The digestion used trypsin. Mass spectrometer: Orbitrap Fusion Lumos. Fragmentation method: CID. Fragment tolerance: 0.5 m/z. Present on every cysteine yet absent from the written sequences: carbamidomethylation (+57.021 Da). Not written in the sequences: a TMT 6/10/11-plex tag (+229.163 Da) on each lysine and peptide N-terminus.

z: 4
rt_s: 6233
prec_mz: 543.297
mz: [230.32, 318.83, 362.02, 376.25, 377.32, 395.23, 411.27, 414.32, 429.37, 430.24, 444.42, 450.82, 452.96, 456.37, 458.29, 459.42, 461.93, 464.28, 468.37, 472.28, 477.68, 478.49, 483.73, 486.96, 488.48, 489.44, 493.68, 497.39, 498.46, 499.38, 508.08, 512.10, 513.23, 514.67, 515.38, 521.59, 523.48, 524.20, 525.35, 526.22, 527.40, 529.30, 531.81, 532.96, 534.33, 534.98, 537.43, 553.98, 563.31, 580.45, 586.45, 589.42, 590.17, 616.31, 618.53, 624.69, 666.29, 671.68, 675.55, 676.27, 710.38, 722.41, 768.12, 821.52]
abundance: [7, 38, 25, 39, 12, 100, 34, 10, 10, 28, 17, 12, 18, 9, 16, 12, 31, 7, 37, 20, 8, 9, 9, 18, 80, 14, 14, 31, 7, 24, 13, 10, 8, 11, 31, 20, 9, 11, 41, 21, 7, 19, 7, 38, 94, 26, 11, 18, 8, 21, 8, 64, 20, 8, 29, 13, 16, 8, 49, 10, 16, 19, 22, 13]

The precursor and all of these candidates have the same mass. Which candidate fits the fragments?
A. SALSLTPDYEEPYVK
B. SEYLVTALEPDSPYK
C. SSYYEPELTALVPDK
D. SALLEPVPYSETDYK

The answer is B. How many b and y ions does each candidate match? 2 for A, 10 for B, 2 for C and 3 for D.

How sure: 0.99
Peak identities: 318.83: y3^2, 376.25: y1, 377.32: y1+i, 468.37: y6^2, 488.48: b7-H2O^2, 497.39: b7^2, 532.96: y7^2, 553.98: b8^2, 589.42: y8^2, 675.55: y10^2, 722.41: b4, 768.12: b12^2, 821.52: b5